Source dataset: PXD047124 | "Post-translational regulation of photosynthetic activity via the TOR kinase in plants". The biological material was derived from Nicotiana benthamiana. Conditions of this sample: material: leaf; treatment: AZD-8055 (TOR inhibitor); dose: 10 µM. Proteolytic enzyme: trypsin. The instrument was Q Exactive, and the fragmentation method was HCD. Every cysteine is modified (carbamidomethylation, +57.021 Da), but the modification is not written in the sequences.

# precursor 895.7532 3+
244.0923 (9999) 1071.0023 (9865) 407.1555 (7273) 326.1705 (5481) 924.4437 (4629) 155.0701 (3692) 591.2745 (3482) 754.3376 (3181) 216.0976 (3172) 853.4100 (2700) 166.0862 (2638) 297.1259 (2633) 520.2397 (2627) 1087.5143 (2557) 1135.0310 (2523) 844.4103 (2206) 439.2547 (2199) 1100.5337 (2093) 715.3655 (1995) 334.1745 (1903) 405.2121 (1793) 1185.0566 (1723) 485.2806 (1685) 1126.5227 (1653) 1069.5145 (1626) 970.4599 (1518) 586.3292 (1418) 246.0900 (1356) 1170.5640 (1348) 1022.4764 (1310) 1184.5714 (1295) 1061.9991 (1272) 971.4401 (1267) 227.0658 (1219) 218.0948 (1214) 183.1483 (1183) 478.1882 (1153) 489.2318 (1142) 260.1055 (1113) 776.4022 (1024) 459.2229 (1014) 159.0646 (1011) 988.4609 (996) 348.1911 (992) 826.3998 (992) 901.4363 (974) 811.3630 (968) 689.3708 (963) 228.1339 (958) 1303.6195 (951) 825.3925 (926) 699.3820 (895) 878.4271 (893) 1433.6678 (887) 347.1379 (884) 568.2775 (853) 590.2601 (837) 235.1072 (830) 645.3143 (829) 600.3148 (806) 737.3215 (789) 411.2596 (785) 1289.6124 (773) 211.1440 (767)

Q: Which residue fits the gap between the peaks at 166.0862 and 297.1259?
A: A gap of 131.0397 fits methionine (M), residue mass 131.0405.

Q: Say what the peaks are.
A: b2+ 244.09 | b3+ 407.16 | PLD internal 326.17 | b8+ 924.44 | b5+ 591.27 | b6+ 754.34 | a2+ 216.10 | b7+ 853.41 | y1+ 166.09 | y2+ 297.13 | b4+ 520.24 | b9+ 1087.51 | PLDL internal 439.25 | PLDLFE internal 715.37 | AYV internal 334.17 | QYI internal 405.21 | b10+ 1184.57 | b2-NH3+ 227.07 | YPLD internal 489.23 | YIA internal 348.19 | TNM internal 347.14

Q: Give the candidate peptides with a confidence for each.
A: DQYIAYVAYPLDLFEEGSVTNMF
Estimated probability: 99%
Other candidates: none close